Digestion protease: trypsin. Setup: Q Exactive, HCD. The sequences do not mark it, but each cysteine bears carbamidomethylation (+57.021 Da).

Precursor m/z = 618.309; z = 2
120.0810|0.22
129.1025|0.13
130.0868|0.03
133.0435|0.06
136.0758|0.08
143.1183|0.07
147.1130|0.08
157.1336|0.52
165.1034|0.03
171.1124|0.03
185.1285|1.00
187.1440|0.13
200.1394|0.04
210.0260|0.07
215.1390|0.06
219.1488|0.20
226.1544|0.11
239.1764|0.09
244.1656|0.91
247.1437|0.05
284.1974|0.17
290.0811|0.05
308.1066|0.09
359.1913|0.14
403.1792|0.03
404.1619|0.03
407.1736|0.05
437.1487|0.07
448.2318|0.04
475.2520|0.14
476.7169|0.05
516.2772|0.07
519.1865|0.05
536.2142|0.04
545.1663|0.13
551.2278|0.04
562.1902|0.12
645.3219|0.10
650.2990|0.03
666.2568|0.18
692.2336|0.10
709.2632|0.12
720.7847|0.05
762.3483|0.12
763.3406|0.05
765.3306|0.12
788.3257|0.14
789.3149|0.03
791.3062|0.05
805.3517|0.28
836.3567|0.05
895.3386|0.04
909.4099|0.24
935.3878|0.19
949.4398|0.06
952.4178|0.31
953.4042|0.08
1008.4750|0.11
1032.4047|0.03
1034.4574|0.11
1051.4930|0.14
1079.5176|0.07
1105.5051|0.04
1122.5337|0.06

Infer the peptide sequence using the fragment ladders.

The precursor, m/z 618.309 with charge state 2+, has neutral mass 1234.603 Da.

y series from the C-terminal end, starting value H2O + H+ (19.018):
y1 147.1130: +128.0952 = K
y2 244.1656: +97.0526 = P
y3 359.1913: +115.0257 = D
y4 516.2772: +157.0859 = R(+0.98)
y5 645.3219: +129.0447 = E
y6 805.3517: +160.0298 = C(+57.02)
y7 952.4178: +147.0661 = F
y8 1051.4930: +99.0752 = V
y9 1122.5337: +71.0407 = A
Intact peptide (MH+) less the final y ion: 113.08 = L/I

We read the b series from the N-terminus, starting from a proton (1.007):
b2 185.1285: +184.1212 = possibly A + L/I (order not shown)
b3 284.1974: +99.0689 = V

Matched peptide: IAVFCER[+0.9840]DPK. Calculated mass: 1234.602 Da. These steps cannot tell L from I.

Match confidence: 0.90
Identified fragments: imm(F) 120.0810; y1-H2O 129.1025; y1-NH3 130.0868; imm(C(cam)) 133.0435; internal-AV-CO 143.1183; y1 147.1130; a2 157.1336; internal-AV 171.1124; b2 185.1285; internal-VF-CO 219.1488; y2-H2O 226.1544; y2 244.1656; internal-VF 247.1437; b3 284.1974; internal-CE 290.0811; internal-FC 308.1066; y3 359.1913; y6^2+ 403.1792; internal-VFC 407.1736; internal-FCE 437.1487; y7^2+ 476.7169; y4 516.2772; internal-VFCE 536.2142; internal-CER[+0.9840]D 562.1902; y5 645.3219; y6-NH3 788.3257; y6 805.3517; y7-NH3 935.3878; y7 952.4178; y8-NH3 1034.4574; y8 1051.4930; y9-NH3 1105.5051; y9 1122.5337